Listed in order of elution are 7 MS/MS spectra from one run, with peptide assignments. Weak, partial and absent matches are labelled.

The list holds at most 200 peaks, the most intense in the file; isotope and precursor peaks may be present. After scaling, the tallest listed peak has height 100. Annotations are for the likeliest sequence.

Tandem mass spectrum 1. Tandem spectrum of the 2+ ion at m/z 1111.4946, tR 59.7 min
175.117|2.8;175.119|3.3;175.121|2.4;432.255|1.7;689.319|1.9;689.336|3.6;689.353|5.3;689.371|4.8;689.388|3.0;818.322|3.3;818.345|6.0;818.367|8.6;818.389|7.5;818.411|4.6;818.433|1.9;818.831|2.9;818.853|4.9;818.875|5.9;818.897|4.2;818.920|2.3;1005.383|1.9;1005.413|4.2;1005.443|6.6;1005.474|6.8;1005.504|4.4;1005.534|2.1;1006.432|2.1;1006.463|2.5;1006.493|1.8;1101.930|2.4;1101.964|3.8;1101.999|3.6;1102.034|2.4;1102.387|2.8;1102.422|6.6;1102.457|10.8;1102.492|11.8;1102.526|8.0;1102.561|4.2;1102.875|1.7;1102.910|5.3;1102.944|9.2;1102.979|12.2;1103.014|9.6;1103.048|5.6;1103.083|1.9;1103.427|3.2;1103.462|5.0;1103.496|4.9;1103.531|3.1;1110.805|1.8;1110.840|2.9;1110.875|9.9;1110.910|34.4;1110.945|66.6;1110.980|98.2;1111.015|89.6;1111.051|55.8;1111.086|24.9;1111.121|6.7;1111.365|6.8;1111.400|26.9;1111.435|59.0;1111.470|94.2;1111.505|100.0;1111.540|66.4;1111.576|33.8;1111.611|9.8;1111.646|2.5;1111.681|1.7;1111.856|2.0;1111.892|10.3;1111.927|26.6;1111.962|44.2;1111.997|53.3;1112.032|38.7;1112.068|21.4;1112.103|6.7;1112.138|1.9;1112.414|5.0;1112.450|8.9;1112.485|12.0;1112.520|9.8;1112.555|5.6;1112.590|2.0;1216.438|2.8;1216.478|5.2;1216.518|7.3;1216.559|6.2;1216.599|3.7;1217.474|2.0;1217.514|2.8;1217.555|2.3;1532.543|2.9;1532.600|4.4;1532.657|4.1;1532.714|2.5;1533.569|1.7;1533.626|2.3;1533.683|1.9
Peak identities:
y1 +R 175.119
y3 +KE 432.255
y5 +QE 689.353
y8 +SND 1005.474
y13(2+) 818.367
b10 1216.518
b13 +SND 1532.600
precursor-18(2+) 1101.999
precursor-17(2+) 1102.492
precursor(2+) 1110.980
Candidate peptides:
1) NELNDERVMDSNDQEKER isolated at M+1 [0.85]
2) anything else [0.15]
Calculated monoisotopic mass: 2219.9713 Da | From protein: Large ribosomal subunit assembly factor BipA (typA, Q88CY5) | Protein positions: 35-52 | Organism: Pseudomonas putida | Neutral mass: 2220.975 Da (M+1 peak)

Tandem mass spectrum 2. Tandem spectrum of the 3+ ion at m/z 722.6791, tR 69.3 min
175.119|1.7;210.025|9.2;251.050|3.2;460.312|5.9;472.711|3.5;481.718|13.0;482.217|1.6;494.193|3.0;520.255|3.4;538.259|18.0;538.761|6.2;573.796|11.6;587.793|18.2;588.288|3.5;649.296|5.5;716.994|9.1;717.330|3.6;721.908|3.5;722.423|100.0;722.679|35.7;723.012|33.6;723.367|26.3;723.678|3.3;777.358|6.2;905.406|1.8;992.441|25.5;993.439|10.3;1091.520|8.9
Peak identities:
y1 +R 175.119
y4 +MVD 520.255
y5 +E 649.296
y6 +Q 777.358
y7 +Q 905.406
y8 +S 992.441
y9 +V 1091.520
b4 494.193
b8(2+) 481.718
b9(2+) +I 538.259
b10(2+) +V 587.793
b8-18(2+) 472.711
precursor(3+) 722.679
b8(2+)+i 482.217
b9(2+)+i 538.761
precursor(3+)+i 723.012
y8+i 993.439
Candidate peptides:
1) C[+39.9949]GHRPNKEIVSQQEMVDR [0.70]
2) anything else [0.30]
Neutral mass: 2165.015 Da

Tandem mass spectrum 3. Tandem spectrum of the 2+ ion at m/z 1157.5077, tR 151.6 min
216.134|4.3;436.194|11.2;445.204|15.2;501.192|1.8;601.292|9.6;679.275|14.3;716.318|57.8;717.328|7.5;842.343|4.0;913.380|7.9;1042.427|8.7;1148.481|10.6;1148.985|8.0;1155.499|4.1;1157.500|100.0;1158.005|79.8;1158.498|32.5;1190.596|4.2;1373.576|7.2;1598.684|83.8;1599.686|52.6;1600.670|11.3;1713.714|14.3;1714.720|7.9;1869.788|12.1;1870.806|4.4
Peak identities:
y3 +TC[+57.0215]R 436.194
y6 +GAD 679.275
y7 +Y 842.343
y8 +A 913.380
y9 +E 1042.427
y10 +I 1155.499
y12 +SM 1373.576
y14 +PQ 1598.684
y15 +D 1713.714
y17 +GV 1869.788
b2 +SK 216.134
b4 +NN[+0.9840] 445.204
b6 +GV 601.292
b7 +D 716.318
precursor-18(2+) 1148.481
precursor(2+) 1157.500
precursor-18(2+)+i 1148.985
precursor(2+)+i 1158.005
precursor(2+)+2i 1158.498
y14+i 1599.686
y15+i 1714.720
y17+i 1870.806
Candidate peptides:
1) SKNN[+0.9840]GVDPQSMIEAYGADTC[+57.0215]R [0.95]
2) SKN[+0.9840]NGVDPQSMIEAYGADTC[+57.0215]R [0.05]
The doubt is over which residue is modified.
Calculated monoisotopic mass: 2313.0002 Da | From protein: Leucine--tRNA ligase (leuS, Q88DN1) | Protein positions: 631-651 | Organism: Pseudomonas putida | Neutral mass: 2313.001 Da

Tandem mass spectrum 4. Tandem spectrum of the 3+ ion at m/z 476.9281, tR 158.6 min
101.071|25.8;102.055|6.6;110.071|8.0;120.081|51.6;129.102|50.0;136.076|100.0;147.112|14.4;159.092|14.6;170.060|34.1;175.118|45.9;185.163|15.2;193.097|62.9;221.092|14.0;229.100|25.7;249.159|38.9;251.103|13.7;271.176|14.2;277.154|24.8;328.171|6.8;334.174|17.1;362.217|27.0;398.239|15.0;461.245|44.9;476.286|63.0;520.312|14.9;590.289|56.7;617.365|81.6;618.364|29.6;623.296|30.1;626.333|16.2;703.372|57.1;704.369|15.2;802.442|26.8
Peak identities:
y1 +R 175.118
y7 703.372
y8 +V 802.442
b2 +MP 229.100
b3 +V 328.171
b6 +VAQ 626.333
immonium Q 101.071
immonium E 102.055
y7+i 704.369
Candidate peptides:
1) MPVVAQVSAAEVAR isolated at M+1 [0.90]
Calculated monoisotopic mass: 1426.7602 Da | From protein: Type VI secretion system protein TssA (tssA, A0AAP9MYF5) | Protein positions: 1-14 | Organism: Pseudomonas putida | Neutral mass: 1427.762 Da (M+1 peak)

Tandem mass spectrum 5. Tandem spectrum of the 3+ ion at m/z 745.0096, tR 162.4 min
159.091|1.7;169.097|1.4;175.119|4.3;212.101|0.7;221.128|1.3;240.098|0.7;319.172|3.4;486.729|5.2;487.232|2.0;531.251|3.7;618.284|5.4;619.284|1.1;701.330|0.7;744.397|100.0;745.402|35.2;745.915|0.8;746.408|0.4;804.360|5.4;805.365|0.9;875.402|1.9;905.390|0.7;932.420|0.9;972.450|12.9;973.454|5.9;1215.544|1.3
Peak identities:
y1 +R 175.119
y3 +GS 319.172
y5 +PD 531.251
y6 +S 618.284
y7 +W 804.360
y8 +A 875.402
y9 +P 972.450
y9(2+) 486.729
y12 +N[+0.9840]GA 1215.544
b8 905.390
b2-18 240.098
b6-18 701.330
int. AP 169.097
immonium W 159.091
y9(2+)+i 487.232
y6+i 619.284
y7+i 805.365
y9+i 973.454
Candidate peptides:
1) EQVTNFEGLN[+0.9840]GAPAWSPDGSR [0.90]
Calculated monoisotopic mass: 2232.0083 Da | From protein: Tol-Pal system protein TolB (tolB, P0A173) | Protein positions: 237-257 | Organism: Pseudomonas putida | Neutral mass: 2232.007 Da

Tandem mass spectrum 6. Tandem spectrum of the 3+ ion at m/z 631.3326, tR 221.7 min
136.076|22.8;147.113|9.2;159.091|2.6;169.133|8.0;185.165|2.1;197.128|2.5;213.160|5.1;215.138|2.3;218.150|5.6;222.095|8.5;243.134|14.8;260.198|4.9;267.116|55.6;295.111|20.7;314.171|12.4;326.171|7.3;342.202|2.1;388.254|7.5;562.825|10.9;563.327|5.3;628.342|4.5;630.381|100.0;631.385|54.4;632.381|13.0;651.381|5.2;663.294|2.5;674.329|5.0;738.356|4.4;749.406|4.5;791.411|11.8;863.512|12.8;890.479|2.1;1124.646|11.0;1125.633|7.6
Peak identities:
y1 +K 147.113
y2 +I 260.198
y10 1124.646
y10(2+) 562.825
y11(2+) +M 628.342
y13(2+) +LE 749.406
b2 +MY 295.111
a2 267.116
int. VL-28 185.165
int. VL 213.160
int. LE-28 215.138
int. LE 243.134
int. VLE 342.202
immonium Y 136.076
y10(2+)+i 563.327
Candidate peptides:
1) MYVLEMPLHADFALIK isolated at M+1 [0.90]
Calculated monoisotopic mass: 1889.9783 Da | Neutral mass: 1890.976 Da (M+1 peak)

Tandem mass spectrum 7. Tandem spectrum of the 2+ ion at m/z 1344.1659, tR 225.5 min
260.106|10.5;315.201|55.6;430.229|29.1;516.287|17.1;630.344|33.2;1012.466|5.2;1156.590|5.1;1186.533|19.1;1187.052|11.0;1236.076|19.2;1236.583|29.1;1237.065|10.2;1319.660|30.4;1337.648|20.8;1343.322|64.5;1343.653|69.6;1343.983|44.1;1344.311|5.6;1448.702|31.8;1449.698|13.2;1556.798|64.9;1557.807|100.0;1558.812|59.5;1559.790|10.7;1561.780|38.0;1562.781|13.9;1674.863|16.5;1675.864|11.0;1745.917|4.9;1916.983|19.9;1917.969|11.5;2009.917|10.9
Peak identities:
y3 +PAK 315.201
y4 +D 430.229
y6 +TV 630.344
y11 1156.590
y12 +Y 1319.660
y13 +E 1448.702
y14 +L 1561.780
y15 +L 1674.863
y16 +A 1745.917
y18 +GN 1916.983
b9 1012.466
precursor(2+) 1343.653
int. MQ 260.106
y13+i 1449.698
y14+i 1562.781
y15+i 1675.864
Candidate peptides:
1) SLMQFYGNALLEYNNQGITVDPAK isolated at M+1 [0.90]
Calculated monoisotopic mass: 2685.3109 Da | Neutral mass: 2686.317 Da (M+1 peak)

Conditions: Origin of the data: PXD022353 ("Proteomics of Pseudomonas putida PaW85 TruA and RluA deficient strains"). The sample under study is from Pseudomonas putida KT2440. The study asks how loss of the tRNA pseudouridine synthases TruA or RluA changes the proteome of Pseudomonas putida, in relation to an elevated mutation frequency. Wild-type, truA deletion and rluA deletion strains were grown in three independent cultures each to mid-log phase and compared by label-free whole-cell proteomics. Sample conditions: strain: PaW85 (KT2440 isogenic); material: whole cells; genotype: wild type; medium: M9 glucose + casamino acids; time: mid-log phase. Protease used: trypsin. Spectra were acquired on LTQ Orbitrap XL.